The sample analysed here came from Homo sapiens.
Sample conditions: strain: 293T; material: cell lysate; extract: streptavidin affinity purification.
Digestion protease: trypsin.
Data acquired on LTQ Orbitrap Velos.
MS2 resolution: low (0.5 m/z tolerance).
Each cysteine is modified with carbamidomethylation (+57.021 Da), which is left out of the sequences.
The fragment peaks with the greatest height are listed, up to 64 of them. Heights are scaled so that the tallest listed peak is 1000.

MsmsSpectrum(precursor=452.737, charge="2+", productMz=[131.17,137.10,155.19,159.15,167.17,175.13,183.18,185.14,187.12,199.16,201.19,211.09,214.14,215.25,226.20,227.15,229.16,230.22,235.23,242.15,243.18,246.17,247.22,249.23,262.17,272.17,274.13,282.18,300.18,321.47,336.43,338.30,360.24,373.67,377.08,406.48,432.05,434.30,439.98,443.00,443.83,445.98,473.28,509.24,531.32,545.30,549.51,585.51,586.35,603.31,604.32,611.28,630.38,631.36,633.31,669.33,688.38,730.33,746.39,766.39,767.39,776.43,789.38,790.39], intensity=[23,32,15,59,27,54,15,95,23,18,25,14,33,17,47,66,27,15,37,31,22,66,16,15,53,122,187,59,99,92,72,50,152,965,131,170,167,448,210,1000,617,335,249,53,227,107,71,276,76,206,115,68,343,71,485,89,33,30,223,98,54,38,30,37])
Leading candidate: SALCLNAR (firm, 99%)
Formula: C36H65N13O12S; Explained intensity: 31%; Backbone bonds with an ion: 6 of 7; Taxon: Homo sapiens; Termini: one end was not made by the enzyme; Residues the ladder does not order: S1-A2
Assigned peaks: 131.17 a2 | 159.15 b2 | 175.13 y1 | 229.16 y2-NH3 | 246.17 y2 | 272.17 b3 | 360.24 y3 | 373.67 y6²⁺ | 432.05 b4 | 473.28 y4 | 545.30 b5 | 633.31 y5 | 730.33 b7 | 746.39 y6